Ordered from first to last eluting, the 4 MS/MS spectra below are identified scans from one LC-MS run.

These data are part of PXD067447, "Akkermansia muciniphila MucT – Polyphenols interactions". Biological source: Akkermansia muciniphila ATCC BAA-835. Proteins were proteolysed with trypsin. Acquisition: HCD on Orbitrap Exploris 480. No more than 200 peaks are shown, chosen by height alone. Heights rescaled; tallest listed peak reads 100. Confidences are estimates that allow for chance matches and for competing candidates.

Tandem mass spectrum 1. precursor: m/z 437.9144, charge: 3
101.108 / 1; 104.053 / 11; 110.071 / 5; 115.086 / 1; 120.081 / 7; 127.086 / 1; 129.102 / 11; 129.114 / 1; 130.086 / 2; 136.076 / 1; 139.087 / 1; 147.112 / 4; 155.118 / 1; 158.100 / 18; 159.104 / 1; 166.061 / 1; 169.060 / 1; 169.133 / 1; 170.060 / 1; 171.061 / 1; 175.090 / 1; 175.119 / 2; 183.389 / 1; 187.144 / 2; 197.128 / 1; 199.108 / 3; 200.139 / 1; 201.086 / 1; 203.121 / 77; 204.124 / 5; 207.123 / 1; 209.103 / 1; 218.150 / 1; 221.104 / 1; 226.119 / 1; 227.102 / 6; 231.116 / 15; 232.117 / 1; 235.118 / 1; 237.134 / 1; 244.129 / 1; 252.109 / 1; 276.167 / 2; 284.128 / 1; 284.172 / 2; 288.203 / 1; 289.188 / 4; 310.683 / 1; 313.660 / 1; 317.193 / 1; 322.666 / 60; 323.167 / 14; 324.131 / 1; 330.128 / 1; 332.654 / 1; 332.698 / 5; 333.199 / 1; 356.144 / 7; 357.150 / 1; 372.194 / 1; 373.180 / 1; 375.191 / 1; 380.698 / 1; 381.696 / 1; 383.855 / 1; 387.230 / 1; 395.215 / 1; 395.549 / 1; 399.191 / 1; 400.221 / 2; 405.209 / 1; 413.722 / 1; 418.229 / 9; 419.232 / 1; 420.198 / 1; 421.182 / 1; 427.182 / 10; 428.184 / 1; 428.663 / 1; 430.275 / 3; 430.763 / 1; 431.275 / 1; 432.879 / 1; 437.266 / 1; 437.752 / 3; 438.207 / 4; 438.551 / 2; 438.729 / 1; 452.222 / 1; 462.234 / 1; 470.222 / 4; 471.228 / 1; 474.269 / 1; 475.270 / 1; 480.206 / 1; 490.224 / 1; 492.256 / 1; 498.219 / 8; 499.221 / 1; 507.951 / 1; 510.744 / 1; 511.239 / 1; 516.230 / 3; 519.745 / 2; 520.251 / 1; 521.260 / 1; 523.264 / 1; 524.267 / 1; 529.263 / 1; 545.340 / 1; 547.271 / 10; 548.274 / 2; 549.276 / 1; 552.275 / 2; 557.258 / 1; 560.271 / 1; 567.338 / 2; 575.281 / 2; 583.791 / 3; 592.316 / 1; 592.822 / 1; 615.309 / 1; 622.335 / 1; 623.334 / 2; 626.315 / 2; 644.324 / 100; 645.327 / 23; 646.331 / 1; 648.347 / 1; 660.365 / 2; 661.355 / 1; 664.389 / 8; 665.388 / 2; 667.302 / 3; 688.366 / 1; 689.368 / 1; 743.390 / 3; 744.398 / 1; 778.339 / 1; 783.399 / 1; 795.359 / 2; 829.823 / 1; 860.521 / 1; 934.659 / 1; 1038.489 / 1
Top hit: KHADPVPHLAAR - 90%
Taxon: Akkermansia muciniphila
Peak labels:
  101.11 a1
  110.07 H immonium
  129.11 R immonium
  175.12 y1
  284.17 y5++
  317.19 y3
  332.70 y6++
  333.20 y6++ 13C
  395.22 y11+++
  395.55 y11+++ 13C
  430.28 y4
  430.76 y8++
  431.28 y4 13C
  452.22 b4
  567.34 y5
  592.32 y11++
  592.82 y11++ 13C
  648.35 b6
  664.39 y6
  665.39 y6 13C
Probably mixed in: MVPEEAAK, 2+, precursor 437.72. Ions: y1 147.11, y2 218.15, b2 231.12, y3 289.19, y4 418.23, y5 547.27, y6 644.32, y7 743.39

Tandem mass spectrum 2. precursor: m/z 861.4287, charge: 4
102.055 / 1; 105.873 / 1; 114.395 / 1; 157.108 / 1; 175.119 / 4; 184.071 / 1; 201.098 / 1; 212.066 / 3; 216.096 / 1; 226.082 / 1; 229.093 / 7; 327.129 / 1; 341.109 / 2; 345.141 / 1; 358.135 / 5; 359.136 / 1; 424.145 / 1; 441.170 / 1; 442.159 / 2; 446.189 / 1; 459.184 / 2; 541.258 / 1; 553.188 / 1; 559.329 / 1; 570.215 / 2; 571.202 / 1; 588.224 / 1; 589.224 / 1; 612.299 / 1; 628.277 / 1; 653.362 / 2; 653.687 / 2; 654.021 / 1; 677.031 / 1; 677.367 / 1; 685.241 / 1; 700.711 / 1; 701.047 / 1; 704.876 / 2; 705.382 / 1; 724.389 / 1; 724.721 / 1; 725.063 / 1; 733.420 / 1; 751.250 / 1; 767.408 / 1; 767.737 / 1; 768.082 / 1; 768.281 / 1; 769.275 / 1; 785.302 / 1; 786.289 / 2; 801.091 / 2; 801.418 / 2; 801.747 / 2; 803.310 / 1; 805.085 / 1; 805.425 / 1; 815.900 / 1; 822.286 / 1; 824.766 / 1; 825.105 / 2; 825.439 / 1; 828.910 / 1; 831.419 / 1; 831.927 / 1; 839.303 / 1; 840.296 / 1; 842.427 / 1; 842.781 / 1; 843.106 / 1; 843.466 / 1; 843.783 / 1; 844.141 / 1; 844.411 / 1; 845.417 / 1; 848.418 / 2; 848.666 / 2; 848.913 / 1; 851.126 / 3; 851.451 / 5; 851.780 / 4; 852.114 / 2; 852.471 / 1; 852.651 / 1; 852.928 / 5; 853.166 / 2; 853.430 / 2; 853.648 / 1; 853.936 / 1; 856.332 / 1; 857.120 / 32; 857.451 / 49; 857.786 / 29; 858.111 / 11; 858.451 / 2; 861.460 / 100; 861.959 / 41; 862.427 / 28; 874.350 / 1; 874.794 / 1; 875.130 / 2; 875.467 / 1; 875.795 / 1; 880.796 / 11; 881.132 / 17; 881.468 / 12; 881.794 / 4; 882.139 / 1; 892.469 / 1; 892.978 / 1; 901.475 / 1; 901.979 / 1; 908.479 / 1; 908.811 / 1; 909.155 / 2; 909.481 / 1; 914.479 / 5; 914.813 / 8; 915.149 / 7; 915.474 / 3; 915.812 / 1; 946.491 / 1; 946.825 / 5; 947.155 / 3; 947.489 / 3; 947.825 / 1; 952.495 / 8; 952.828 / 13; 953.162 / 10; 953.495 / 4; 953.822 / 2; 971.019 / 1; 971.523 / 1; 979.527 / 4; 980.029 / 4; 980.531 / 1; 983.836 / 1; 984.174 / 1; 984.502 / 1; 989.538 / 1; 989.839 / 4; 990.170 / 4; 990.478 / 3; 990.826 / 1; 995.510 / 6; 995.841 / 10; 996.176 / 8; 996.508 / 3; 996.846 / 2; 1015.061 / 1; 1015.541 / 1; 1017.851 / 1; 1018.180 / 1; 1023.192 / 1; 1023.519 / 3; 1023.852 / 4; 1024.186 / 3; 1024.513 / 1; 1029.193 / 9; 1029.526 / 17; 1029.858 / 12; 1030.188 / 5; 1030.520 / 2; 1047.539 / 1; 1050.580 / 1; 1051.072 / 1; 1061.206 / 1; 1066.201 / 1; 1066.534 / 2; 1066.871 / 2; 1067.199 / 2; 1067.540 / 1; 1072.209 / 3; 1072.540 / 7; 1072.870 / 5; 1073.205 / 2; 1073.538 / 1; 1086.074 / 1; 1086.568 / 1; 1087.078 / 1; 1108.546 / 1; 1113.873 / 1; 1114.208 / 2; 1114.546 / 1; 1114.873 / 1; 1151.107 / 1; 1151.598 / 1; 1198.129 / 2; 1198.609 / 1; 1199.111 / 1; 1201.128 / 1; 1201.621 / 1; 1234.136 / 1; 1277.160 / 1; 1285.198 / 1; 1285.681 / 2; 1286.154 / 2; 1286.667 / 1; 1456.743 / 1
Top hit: NNETENTAPATEAAAPAQAQQPATGGRGPRGPRR - 90%
Taxon: Akkermansia muciniphila
Peak labels:
  102.06 E immonium
  157.11 y1-H2O
  175.12 y1
  201.10 a2
  212.07 b2-NH3
  216.10 internal NT
  229.09 b2
  327.13 internal NET-H2O
  341.11 b3-NH3
  345.14 internal NET
  358.14 b3
  359.14 b3 13C
  441.17 b4-H2O
  442.16 b4-NH3
  446.19 internal TENT
  459.18 b4
  541.26 internal PATEAA
  570.22 b5-H2O
  571.20 b5-NH3
  588.22 b5
  589.22 b5 13C
  653.36 y19+++
  677.03 y20+++
  677.37 y20+++ 13C
  685.24 b6-NH3
  700.71 y21+++
  701.05 y21+++ 13C
  724.39 y22+++
  724.72 y22+++ 13C
  767.41 y23+++
  767.74 y23+++ 13C
  785.30 b7-H2O
  786.29 b7-NH3
  801.09 y24+++
  801.42 y24+++ 13C
  801.75 y24+++ 13C2
  803.31 b7
  824.77 y25+++
  856.33 b8-H2O
  857.12 y26+++
  857.45 y26+++ 13C
  857.79 y26+++ 13C2
  874.35 b8
  880.80 y27+++
  881.13 y27+++ 13C
  881.47 y27+++ 13C2
  914.48 y28+++
  914.81 y28+++ 13C
  915.15 y28+++ 13C2
  952.50 y29+++
  952.83 y29+++ 13C
  953.16 y29+++ 13C2
  953.50 y29+++ 13C3
  971.02 y19-NH3++
  971.52 y19-NH3++ 13C
  979.53 y19++
  980.03 y19++ 13C
  980.53 y19++ 13C2
  995.51 y30+++
  995.84 y30+++ 13C
  996.18 y30+++ 13C2
  996.51 y30+++ 13C3
  1015.06 y20++
  1029.19 y31+++
  1029.53 y31+++ 13C
  1029.86 y31+++ 13C2
  1030.19 y31+++ 13C3
  1050.58 y21++
  1072.21 y32+++
  1072.54 y32+++ 13C
  1072.87 y32+++ 13C2
  1073.21 y32+++ 13C3
  1086.07 y22++
  1086.57 y22++ 13C
  1087.08 y22++ 13C2
  1201.13 y24++
  1201.62 y24++ 13C

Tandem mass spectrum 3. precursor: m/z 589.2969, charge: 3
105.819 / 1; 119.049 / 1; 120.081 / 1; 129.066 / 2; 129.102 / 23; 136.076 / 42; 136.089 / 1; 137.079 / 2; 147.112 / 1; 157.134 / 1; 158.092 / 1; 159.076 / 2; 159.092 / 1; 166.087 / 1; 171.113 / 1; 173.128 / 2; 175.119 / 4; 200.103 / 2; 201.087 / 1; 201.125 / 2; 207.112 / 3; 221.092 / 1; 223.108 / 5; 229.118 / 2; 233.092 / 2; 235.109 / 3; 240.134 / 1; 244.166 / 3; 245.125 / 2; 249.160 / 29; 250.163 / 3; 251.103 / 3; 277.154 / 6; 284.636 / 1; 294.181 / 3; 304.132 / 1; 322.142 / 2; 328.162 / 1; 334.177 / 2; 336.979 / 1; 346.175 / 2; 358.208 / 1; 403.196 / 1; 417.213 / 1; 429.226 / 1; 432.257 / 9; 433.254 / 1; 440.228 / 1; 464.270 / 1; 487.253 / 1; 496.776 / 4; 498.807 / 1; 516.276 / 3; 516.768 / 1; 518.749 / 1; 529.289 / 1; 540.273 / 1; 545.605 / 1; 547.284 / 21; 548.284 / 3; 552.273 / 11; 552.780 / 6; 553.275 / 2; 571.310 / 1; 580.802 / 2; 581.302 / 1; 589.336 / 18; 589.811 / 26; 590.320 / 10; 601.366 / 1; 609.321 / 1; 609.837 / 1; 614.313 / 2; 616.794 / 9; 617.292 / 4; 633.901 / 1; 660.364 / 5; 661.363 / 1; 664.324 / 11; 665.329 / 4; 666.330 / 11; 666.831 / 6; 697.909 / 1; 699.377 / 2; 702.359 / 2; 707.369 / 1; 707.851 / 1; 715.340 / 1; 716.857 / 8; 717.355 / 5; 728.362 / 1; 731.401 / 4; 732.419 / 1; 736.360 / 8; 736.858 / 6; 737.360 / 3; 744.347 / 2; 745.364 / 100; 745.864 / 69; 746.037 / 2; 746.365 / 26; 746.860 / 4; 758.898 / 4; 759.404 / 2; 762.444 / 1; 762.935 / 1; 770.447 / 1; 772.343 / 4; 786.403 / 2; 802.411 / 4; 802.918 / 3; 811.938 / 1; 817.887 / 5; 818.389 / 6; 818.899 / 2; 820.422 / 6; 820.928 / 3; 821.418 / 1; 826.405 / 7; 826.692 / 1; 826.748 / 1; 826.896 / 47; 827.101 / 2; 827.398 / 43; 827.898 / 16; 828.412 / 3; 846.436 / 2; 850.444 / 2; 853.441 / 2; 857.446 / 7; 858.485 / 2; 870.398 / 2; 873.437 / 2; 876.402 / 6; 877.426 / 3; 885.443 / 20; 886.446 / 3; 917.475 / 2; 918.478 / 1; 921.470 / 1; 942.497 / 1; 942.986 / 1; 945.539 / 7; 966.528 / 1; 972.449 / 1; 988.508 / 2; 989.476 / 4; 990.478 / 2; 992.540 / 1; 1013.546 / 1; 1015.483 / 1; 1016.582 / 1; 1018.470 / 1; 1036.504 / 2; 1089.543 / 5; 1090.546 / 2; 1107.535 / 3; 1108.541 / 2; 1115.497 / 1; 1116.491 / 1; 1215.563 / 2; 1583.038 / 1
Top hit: IYGTVEARPDWCISR - 99%
Taxon: Akkermansia muciniphila
Peak labels:
  136.08 Y immonium
  137.08 Y immonium 13C
  158.09 y1-NH3
  159.08 internal GT
  159.09 W immonium
  173.13 internal TV-CO
  175.12 y1
  201.09 internal EA
  201.13 internal TV
  221.09 internal YG
  229.12 internal VE
  245.13 y2-NH3
  249.16 a2
  250.16 a2 13C
  277.15 b2
  304.13 internal CIS
  322.14 internal YGT
  334.18 b3
  358.21 y3-NH3
  417.21 b4-H2O
  440.23 internal ARPD
  516.28 b5-H2O
  552.27 y9++
  552.78 y9++ 13C
  616.79 y10++
  617.29 y10++ 13C
  664.32 y5
  665.33 y5 13C
  666.33 y11++
  666.83 y11++ 13C
  707.85 y12-H2O++
  716.86 y12++
  717.36 y12++ 13C
  736.36 y13-H2O++
  736.86 y13-H2O++ 13C
  737.36 y13-H2O++ 13C2
  744.35 b13-NH3++
  745.36 y13++
  745.86 y13++ 13C
  746.37 y13++ 13C2
  817.89 y14-H2O++
  818.39 y14-H2O++ 13C
  826.90 y14++
  827.40 y14++ 13C
  827.90 y14++ 13C2
  876.40 y7
  1015.48 y8-NH3
  1215.56 y10-NH3

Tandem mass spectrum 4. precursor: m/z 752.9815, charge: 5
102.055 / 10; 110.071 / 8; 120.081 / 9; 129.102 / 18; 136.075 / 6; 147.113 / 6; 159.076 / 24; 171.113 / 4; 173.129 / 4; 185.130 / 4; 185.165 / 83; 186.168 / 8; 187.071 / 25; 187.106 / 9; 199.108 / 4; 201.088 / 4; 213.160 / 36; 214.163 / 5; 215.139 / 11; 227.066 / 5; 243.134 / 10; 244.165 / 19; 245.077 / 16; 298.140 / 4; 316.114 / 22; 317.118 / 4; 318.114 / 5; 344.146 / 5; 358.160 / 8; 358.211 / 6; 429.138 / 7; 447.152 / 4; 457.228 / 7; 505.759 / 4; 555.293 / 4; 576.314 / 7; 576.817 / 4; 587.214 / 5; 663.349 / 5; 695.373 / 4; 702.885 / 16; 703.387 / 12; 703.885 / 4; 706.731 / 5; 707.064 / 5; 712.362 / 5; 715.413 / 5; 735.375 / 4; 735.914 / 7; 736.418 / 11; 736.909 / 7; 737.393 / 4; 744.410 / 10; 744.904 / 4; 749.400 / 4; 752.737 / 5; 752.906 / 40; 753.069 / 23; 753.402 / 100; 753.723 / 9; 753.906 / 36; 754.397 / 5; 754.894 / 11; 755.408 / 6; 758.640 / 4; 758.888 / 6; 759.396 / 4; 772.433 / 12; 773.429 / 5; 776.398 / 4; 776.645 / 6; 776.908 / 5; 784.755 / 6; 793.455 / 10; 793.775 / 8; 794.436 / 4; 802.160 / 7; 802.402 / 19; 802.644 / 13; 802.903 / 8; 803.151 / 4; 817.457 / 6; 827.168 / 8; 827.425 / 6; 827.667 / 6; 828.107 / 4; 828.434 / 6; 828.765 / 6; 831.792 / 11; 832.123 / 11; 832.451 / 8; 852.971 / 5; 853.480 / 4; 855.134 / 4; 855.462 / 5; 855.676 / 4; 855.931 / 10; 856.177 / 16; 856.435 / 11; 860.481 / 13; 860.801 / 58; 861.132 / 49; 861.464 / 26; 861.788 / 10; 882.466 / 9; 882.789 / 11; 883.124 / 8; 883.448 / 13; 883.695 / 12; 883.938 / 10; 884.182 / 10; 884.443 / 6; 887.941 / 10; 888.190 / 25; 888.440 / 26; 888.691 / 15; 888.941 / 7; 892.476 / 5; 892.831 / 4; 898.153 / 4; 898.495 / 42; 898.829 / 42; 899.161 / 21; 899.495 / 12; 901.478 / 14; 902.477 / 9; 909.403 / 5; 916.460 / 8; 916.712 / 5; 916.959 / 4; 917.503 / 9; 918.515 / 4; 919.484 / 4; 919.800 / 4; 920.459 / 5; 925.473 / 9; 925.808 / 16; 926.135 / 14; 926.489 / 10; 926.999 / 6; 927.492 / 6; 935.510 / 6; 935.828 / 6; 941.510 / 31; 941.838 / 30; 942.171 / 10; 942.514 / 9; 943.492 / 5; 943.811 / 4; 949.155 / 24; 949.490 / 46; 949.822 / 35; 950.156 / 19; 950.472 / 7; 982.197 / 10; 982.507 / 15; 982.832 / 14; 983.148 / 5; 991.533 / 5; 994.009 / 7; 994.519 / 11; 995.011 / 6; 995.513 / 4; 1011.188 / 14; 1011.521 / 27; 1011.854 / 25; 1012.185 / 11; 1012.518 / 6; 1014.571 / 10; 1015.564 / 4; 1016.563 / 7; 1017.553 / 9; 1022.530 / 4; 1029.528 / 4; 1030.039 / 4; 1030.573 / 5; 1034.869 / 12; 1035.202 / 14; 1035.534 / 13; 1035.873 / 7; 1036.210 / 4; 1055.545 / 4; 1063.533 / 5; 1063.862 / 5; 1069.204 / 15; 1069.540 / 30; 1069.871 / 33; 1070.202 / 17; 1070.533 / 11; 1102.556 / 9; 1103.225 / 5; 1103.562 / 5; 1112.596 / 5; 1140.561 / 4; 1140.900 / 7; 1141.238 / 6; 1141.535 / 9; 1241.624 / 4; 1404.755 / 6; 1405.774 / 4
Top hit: VLEDVCASVAEYMKNQEFAKTPGVHLEGPFINPK - 99%
Taxon: Akkermansia muciniphila
Peak labels:
  102.06 E immonium
  110.07 H immonium
  120.08 F immonium
  129.10 y1-H2O
  136.08 Y immonium
  147.11 y1
  185.17 a2
  186.17 a2 13C
  213.16 b2
  214.16 b2 13C
  244.17 y2
  318.11 internal DVC
  344.15 internal EDV
  358.16 internal LED
  358.21 y3
  447.15 internal EDVC
  457.23 b4
  576.31 y10++
  576.82 y10++ 13C
  702.89 y13++
  703.39 y13++ 13C
  703.89 y13++ 13C2
  715.41 y6
  744.41 y14-H2O++
  755.41 y7-NH3
  772.43 y7
  817.46 y15++
  828.11 y22+++
  828.43 y22+++ 13C
  828.77 y22+++ 13C2
  852.97 y16++
  853.48 y16++ 13C
  882.47 y23+++
  901.48 y8
  902.48 y8 13C
  916.46 b9
  917.50 y17-H2O++
  925.47 y24+++
  925.81 y24+++ 13C
  926.14 y24+++ 13C2
  949.16 y25+++
  949.49 y25+++ 13C
  949.82 y25+++ 13C2
  950.16 y25+++ 13C3
  982.51 y18-NH3++
  1011.19 y27+++
  1011.52 y27+++ 13C
  1011.85 y27+++ 13C2
  1012.19 y27+++ 13C3
  1014.57 y9
  1034.87 y28+++
  1035.20 y28+++ 13C
  1035.53 y28+++ 13C2
  1035.87 y28+++ 13C3
  1069.20 y29+++
  1069.54 y29+++ 13C
  1069.87 y29+++ 13C2
  1070.20 y29+++ 13C3
  1140.56 y31+++
  1140.90 y31+++ 13C
  1141.24 y31+++ 13C2
  1404.76 y13